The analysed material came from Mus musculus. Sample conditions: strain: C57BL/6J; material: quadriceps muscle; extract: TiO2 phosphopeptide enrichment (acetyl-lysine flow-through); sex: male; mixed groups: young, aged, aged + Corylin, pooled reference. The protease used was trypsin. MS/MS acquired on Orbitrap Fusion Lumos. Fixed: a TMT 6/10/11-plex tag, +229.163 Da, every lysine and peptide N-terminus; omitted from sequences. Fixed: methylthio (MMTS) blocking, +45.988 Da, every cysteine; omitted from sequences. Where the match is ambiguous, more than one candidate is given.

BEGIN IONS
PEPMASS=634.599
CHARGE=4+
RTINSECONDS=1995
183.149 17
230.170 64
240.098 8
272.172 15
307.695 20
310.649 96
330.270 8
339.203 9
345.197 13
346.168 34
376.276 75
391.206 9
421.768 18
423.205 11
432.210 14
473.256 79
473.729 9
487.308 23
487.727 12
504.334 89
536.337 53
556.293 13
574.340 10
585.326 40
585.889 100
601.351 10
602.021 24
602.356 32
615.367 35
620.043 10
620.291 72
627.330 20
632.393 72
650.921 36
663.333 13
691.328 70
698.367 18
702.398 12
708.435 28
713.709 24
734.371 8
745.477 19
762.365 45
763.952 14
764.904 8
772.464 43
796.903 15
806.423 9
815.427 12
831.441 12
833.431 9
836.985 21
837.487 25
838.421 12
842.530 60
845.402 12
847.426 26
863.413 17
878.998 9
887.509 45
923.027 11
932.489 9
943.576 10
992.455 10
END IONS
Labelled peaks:
376.276,y1 +K
504.334,y2 +Q
632.393,y3 +Q
745.477,y4 +L
842.530,y5 +P
421.768,y5^2
943.576,y6 +T
650.921,y7^2 +K
708.435,y8^2 +D
772.464,y9^2 +Q
836.985,y10^2 +E
887.509,y11^2 +T
923.027,y12^2 +A
345.197,b1 +D
473.256,b2 +Q
620.291,b3 +M(ox)
691.328,b4 +A
762.365,b5 +A
863.413,b6 +T
992.455,b7 +E
796.903,b10^2 +QDK
847.426,b11^2 +T
487.308,y2-17
615.367,y3-17
763.952,y9-17^2
878.998,y11-17^2
556.293,b3-64
627.330,b4-64
698.367,b5-64
845.402,b6-18
838.421,b11-18^2
663.333,a4
734.371,a5
339.203,internal PLQ
574.340,internal DKT
601.351,internal QDK
702.398,internal QDKT
230.170,tag ion
837.487,y10^2+i
Proposed peptide: DQM(ox)AATEQDKTPLQQK
Match confidence: 99%
Also possible: -
Mods: oxidation on M3
Chemical formula: C99[13C]12H186N25[15N]3O36S
Monoisotopic mass: 2534.3619 Da
Share of listed intensity explained: 66%
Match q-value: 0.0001
Protein match: Sarcoplasmic/endoplasmic reticulum calcium ATPase 1 (Atp2a1, Q8R429)
Observed mass: 2534.367 Da
Stretches of unproven order: none